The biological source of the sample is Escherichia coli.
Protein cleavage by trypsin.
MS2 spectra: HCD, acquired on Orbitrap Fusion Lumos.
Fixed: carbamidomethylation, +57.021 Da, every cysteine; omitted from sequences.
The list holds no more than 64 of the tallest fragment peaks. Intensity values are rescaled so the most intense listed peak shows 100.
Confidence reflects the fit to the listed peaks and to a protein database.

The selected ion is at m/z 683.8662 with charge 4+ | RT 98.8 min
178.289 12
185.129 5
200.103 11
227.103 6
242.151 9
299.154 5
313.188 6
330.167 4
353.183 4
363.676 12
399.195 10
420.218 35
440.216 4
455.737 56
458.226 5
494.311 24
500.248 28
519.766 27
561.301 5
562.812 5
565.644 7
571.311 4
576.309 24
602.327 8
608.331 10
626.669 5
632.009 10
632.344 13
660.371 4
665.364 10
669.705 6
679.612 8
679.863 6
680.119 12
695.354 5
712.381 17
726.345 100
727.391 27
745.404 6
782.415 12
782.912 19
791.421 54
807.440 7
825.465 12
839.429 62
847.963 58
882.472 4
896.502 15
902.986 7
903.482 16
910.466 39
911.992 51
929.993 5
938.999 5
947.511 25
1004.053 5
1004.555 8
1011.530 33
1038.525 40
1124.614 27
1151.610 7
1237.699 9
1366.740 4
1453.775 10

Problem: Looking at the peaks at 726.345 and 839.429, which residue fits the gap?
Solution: The distance between the peaks is 113.084, which fits the residue mass of leucine or isoleucine (L/I), 113.084.

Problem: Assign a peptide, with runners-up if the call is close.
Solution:
- DRDIPELAQLQSEILDAIW(diox)PHLK (probable)

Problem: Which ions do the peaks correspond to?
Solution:
185.129	internal LA
200.103	internal AQ
227.103	internal PE
242.151	internal QL
299.154	b5++
313.188	internal LAQ
330.167	internal SEI
363.676	b6++
420.218	b7++
455.737	b8++
458.226	internal LQSE
494.311	y4
500.248	b4
519.766	b9++
562.812	y9++
565.644	y14+++
576.309	b10++
608.331	y15+++
632.009	y16+++
632.344	y16+++ isotope
669.705	y17+++
679.612	precursor-NH3++++
679.863	precursor-NH3++++ isotope
680.119	precursor-NH3++++ 2nd isotope
695.354	y5-NH3
712.381	y5
726.345	b6
727.391	y12++
782.415	y13-H2O++
782.912	y13-NH3++
791.421	y13++
825.465	y6
839.429	b7
847.963	y14++
882.472	a8
896.502	y7
902.986	y15-H2O++
903.482	y15-NH3++
910.466	b8
911.992	y15++
938.999	y16-NH3++
947.511	y16++
1004.053	y17++
1004.555	y17++ isotope
1011.530	y8
1038.525	b9
1124.614	y9
1151.610	b10
1237.699	y10
1366.740	y11
1453.775	y12

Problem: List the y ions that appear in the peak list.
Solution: y4, y5, y6, y7, y8, y9, y10, y11, y12, y13, y14, y15, y16 and y17.

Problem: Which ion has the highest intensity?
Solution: At m/z 726.345 the ion is b6, which denotes the first 6 residues (DRDIPE), charge 1+.

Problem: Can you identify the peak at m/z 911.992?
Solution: Identity of m/z 911.992: y15++ - the last 15 residues (QLQSEILDAIWPHLK), charge 2+.

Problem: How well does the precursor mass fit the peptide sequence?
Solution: Theoretical m/z 683.8618; mass error +6.4 ppm.